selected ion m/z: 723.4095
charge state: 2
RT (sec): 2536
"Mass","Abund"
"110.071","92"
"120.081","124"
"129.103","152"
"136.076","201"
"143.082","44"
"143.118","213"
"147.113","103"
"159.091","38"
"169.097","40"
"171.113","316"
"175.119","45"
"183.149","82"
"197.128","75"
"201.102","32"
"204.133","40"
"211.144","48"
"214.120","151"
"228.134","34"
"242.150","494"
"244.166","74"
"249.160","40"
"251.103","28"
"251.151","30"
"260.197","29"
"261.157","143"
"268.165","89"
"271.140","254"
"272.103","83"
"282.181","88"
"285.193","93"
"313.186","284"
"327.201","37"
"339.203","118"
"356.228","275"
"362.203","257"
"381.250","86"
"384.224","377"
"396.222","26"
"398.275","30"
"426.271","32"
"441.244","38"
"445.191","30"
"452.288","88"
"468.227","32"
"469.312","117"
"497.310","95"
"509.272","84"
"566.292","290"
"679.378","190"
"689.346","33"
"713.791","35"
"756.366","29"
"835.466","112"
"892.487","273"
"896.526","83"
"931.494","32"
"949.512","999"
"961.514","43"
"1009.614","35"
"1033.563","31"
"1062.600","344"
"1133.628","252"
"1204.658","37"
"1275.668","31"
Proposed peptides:
- GIAAALGGGVLGFTGGK: 99%
Explained intensity: 76%
Protein: Syntaxin-17 (STX17, P56962)
Residues: 257-273
Species: Homo sapiens
Precursor neutral mass: 1444.804 Da
Order taken from the database: G1-I2, G9-V10
Assignments:
m/z 120.081: imm(F)
m/z 129.103: y1-H2O
m/z 143.082: internal AA
m/z 143.118: a2
m/z 147.113: y1
m/z 171.113: b2
m/z 204.133: y2
m/z 214.120: internal AAA
m/z 228.134: internal LGG
m/z 242.150: b3
m/z 261.157: y3
m/z 271.140: internal GGGV
m/z 285.193: a4
m/z 313.186: b4
m/z 327.201: internal IAAA
m/z 356.228: a5
m/z 362.203: y4
m/z 384.224: b5
m/z 469.312: a6
m/z 497.310: b6
m/z 509.272: y5
m/z 566.292: y6
m/z 679.378: y7
m/z 835.466: y9
m/z 892.487: y10
m/z 931.494: y11-H2O
m/z 949.512: y11
m/z 1062.600: y12
m/z 1133.628: y13
m/z 1204.658: y14

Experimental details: Source organism: Homo sapiens. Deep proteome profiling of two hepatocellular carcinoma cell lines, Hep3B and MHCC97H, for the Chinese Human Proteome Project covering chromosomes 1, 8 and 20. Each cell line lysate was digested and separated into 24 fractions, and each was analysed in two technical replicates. Fragmentation was carried out by HCD.